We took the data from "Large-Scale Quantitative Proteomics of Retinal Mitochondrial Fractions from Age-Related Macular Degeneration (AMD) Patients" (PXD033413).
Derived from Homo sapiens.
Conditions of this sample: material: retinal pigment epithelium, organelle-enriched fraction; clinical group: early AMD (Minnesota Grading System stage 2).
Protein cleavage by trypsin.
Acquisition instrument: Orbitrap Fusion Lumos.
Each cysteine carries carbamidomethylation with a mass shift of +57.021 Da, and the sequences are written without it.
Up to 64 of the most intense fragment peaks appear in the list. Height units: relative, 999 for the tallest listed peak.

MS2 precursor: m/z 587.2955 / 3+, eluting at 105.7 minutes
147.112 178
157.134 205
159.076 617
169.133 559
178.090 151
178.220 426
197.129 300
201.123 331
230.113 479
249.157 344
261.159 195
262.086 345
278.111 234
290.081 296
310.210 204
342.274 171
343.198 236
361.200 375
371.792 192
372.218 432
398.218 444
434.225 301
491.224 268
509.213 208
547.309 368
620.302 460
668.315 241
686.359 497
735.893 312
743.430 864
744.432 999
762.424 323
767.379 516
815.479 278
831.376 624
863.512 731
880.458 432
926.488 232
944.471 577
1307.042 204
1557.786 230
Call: SAAIYNPVIYIM(ox)M(ox)NK (prob. 0.99)
Mods: oxidation on M12 and oxidation on M13
Chemical formula: C79H126N18O23S2
Error: -2.2 ppm
Share of listed intensity explained: 30%
Bonds covered: 9 of 14
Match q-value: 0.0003
Taxon: Homo sapiens
Stretches of unproven order: S1-A2, Y5-N6, P7-V8, I11-M13
Explained peaks: 147.112 = y1; 261.159 = y2; 668.315 = y5; 831.376 = y6; 944.471 = y7; 159.076 = b2; 230.113 = b3; 343.198 = b4; 620.302 = b6; 767.379 = y6-CH4SO; 880.458 = y7-CH4SO
Further peaks fit a co-eluting peptide: IHFPLATYAPVISAEK, 3+, precursor 586.33. Ions: 398.218 = b3; 434.225 = y4; 547.309 = y5; 743.430 = y7